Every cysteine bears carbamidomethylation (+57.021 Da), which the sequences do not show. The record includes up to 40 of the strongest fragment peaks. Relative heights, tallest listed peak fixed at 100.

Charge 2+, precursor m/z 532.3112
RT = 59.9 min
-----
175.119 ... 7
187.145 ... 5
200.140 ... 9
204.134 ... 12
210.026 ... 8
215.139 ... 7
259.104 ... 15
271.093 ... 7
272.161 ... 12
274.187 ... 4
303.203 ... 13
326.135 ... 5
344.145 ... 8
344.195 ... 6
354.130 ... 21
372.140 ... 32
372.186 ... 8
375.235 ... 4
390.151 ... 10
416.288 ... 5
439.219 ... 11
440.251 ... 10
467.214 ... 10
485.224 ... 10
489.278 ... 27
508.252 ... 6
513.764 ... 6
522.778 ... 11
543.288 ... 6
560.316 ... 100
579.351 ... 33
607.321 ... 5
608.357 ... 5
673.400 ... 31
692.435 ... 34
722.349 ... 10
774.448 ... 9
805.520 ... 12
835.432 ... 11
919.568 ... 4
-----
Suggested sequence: SGNLIYIVGK [confident]
Modifications: none | Molecular formula: C49H82N12O14 | Precursor error: +0.5 ppm | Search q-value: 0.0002 | Protein: Phosphoribosylformylglycinamidine synthase subunit PurL (purL, A0A916KLS6) | Observed mass: 1062.608 Da | Order taken from the database: S1-G2, G9-K10
Peaks accounted for:
204.134 → y_2 +GK
303.203 → y_3 +V
416.288 → y_4 +I
579.351 → y_5 +Y
692.435 → y_6 +I
805.520 → y_7 +L
919.568 → y_8 +N
259.104 → b_3 +SGN
372.186 → b_4 +L
344.195 → a_4

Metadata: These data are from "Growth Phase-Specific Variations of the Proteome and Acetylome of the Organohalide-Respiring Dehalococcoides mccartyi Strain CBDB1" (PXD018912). Taxonomy: Dehalococcoides mccartyi CBDB1. Experimental condition: strain: CBDB1; material: cells; medium: carbonate-buffered synthetic medium with acetate, hydrogen and 1,2,3-trichlorobenzene. Peptides were produced with trypsin as the protease.